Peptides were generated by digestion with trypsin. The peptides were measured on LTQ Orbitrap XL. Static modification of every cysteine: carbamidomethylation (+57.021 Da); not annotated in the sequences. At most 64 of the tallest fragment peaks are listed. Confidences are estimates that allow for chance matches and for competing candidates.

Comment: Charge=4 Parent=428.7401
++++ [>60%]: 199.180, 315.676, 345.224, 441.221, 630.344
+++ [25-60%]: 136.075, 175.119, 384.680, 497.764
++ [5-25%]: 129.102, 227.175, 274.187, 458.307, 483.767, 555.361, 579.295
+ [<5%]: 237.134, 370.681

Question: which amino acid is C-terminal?
R, that is, arginine.

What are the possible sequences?
VHHQEHLIYPLAVR
Reliability: 99%

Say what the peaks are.
imm(Y) (136.075); y1 (175.119); internal LI-CO (199.180); internal LI (227.175); b2 (237.134); y2 (274.187); y3 (345.224); b6++ (384.680); b7++ (441.221); y4 (458.307); b8++ (497.764); y5 (555.361); b9++ (579.295)